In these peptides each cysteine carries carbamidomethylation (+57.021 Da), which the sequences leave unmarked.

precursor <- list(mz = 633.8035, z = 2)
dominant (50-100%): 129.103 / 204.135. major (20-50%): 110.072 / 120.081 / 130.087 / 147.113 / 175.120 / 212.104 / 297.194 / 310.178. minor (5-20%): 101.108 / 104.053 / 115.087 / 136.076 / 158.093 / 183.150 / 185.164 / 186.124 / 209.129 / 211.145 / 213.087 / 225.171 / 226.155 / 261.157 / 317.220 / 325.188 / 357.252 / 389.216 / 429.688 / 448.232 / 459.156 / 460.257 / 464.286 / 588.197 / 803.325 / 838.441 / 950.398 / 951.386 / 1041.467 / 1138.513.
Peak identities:
mz,ion
101.108,a1
104.053,immonium M
120.081,immonium F
129.103,y1-18
130.087,y1-17
147.113,y1
186.124,y2-18
204.135,y2
209.129,b2-17
226.155,b2
317.220,y3
459.156,int(PDMD)
464.286,y4
588.197,int(PDMDE)
803.325,b7
950.398,b8
1041.467,y9
1138.513,y10
Candidate peptides:
1. KPDMDESFIGK (almost certain, 99%)
Chemical formula: C55H87N13O19S
Mass error: -3.0 ppm
Protein: Acetolactate synthase (NCU07982, V5INN6)
Position in protein: 77-87
Precursor neutral mass: 1265.592 Da

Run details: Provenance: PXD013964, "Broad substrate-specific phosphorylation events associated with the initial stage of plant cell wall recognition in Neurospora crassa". Species of origin: Neurospora crassa. The sample: strain: FGSC 2489; genotype: wild type; medium: Vogel's salts, pre-grown on 2% sucrose; treatment: D-xylose; dose: 2 mM; time: 2 minute. The proteins were cleaved with trypsin. Source instrument: Q Exactive.